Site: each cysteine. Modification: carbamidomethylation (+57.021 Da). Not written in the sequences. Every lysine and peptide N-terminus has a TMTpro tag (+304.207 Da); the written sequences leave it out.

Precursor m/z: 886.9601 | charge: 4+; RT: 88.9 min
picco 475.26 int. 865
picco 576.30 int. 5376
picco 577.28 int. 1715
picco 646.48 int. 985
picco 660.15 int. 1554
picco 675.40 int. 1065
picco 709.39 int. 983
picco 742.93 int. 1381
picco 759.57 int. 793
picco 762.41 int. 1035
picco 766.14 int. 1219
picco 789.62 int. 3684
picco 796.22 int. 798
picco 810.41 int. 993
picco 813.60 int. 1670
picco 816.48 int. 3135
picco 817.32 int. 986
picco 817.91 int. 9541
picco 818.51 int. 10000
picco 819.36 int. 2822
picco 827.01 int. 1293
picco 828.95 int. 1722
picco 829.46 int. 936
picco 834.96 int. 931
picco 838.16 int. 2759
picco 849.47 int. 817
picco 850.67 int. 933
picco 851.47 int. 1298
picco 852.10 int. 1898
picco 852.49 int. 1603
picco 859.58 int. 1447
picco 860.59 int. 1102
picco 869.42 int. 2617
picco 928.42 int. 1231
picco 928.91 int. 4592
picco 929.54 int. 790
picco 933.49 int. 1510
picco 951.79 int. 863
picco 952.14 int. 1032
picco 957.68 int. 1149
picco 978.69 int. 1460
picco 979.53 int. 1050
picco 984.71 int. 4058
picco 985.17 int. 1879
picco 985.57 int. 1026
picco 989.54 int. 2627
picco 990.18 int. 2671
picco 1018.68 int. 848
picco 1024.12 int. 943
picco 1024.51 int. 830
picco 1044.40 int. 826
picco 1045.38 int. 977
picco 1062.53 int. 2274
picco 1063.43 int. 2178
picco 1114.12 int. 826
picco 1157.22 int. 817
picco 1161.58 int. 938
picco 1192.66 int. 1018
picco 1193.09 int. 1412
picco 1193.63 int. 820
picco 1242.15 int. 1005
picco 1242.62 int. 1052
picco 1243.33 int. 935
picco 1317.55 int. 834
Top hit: DYQVGSTFKPFVFTSAVENGSVTQDGR [secure, 99%]
Modified residues: only the fixed ones; Elemental formula: C146[13C]14H244N36[15N]4O50; Monoisotopic mass: 3543.8131 Da; Bond coverage: 11 of 26; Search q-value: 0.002; From protein: Multimodular transpeptidase-transglycosylase (KY5_3031, A0A291Q8L8); Position in protein: 421-447; Precursor neutral mass: 3543.811 Da
Peak identities:
picco 475.26 int. 865 y4
picco 576.30 int. 5376 y5
picco 577.28 int. 1715 y5 13C
picco 646.48 int. 985 ?
picco 660.15 int. 1554 ?
picco 675.40 int. 1065 y6
picco 709.39 int. 983 ?
picco 742.93 int. 1381 ?
picco 759.57 int. 793 ?
picco 762.41 int. 1035 y7
picco 766.14 int. 1219 ?
picco 789.62 int. 3684 ?
picco 796.22 int. 798 ?
picco 810.41 int. 993 b4
picco 813.60 int. 1670 ?
picco 816.48 int. 3135 ?
picco 817.32 int. 986 ?
picco 817.91 int. 9541 b9(2+)
picco 818.51 int. 10000 ?
picco 819.36 int. 2822 ?
picco 827.01 int. 1293 ?
picco 828.95 int. 1722 ?
picco 829.46 int. 936 ?
picco 834.96 int. 931 ?
picco 838.16 int. 2759 ?
picco 849.47 int. 817 b5-H2O
picco 850.67 int. 933 ?
picco 851.47 int. 1298 ?
picco 852.10 int. 1898 ?
picco 852.49 int. 1603 ?
picco 859.58 int. 1447 ?
picco 860.59 int. 1102 ?
picco 869.42 int. 2617 ?
picco 928.42 int. 1231 ?
picco 928.91 int. 4592 ?
picco 929.54 int. 790 ?
picco 933.49 int. 1510 y9
picco 951.79 int. 863 ?
picco 952.14 int. 1032 ?
picco 957.68 int. 1149 ?
picco 978.69 int. 1460 ?
picco 979.53 int. 1050 ?
picco 984.71 int. 4058 ?
picco 985.17 int. 1879 ?
picco 985.57 int. 1026 ?
picco 989.54 int. 2627 b12(2+)
picco 990.18 int. 2671 ?
picco 1018.68 int. 848 ?
picco 1024.12 int. 943 ?
picco 1024.51 int. 830 ?
picco 1044.40 int. 826 ?
picco 1045.38 int. 977 ?
picco 1062.53 int. 2274 y10
picco 1063.43 int. 2178 ?
picco 1114.12 int. 826 ?
picco 1157.22 int. 817 b15(2+)
picco 1161.58 int. 938 y11
picco 1192.66 int. 1018 b16(2+)
picco 1193.09 int. 1412 ?
picco 1193.63 int. 820 ?
picco 1242.15 int. 1005 b17(2+)
picco 1242.62 int. 1052 ?
picco 1243.33 int. 935 ?
picco 1317.55 int. 834 ?

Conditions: The sample was prepared from Streptomyces formicae. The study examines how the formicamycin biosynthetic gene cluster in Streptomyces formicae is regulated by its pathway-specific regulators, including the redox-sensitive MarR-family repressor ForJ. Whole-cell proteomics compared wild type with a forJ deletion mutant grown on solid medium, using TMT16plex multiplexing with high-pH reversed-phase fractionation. Experimental condition: material: whole-cell biomass; medium: SFM agar; time: 5 days growth. The sample was digested using trypsin. Acquisition: CID on Orbitrap Eclipse. Fragment m/z values are accurate only to about 0.5.